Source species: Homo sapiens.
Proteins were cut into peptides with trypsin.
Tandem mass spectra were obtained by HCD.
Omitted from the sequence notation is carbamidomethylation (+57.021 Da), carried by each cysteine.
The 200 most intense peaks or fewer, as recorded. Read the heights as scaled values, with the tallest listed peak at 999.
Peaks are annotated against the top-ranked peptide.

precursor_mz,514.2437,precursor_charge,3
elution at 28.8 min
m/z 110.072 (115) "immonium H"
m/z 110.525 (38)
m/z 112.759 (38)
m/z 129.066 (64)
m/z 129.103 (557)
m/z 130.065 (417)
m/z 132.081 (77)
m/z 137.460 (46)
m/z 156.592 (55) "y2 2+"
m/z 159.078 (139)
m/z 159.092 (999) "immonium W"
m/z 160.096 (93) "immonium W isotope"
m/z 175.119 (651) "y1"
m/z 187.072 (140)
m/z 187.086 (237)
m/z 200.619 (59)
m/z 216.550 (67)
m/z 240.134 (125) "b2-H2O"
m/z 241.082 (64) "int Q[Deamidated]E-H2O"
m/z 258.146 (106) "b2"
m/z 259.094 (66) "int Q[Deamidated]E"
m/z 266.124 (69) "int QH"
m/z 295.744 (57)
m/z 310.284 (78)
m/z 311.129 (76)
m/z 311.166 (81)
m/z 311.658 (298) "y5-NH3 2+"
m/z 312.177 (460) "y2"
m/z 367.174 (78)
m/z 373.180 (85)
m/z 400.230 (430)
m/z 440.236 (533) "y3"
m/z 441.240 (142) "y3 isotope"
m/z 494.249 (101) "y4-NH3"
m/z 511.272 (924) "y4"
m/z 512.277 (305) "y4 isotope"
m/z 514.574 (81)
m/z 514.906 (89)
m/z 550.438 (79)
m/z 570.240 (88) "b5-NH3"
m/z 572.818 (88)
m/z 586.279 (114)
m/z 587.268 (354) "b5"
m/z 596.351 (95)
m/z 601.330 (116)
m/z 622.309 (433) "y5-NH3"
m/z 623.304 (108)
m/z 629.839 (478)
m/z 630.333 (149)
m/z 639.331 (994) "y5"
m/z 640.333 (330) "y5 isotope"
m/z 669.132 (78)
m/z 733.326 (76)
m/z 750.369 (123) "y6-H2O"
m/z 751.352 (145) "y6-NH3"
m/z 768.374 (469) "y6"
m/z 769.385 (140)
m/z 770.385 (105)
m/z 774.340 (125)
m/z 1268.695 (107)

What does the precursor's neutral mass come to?
1539.709 Da, found by subtracting 1.00728 from the m/z and multiplying the difference by 3.

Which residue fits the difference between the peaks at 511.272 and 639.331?
With a residue mass of 128.059, glutamine (Q) matches the gap of 128.059.

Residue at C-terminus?
Arginine, R.

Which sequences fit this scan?
KQ[Deamidated]EEAWEQAQHR
Conf.: 99%

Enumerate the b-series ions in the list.
b2 and b5.

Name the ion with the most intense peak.
m/z 159.092 is assigned as immonium W, that is, the immonium ion of tryptophan.

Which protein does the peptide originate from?
Interleukin-9 receptor (IL9R, Q01113), residues 187 to 198.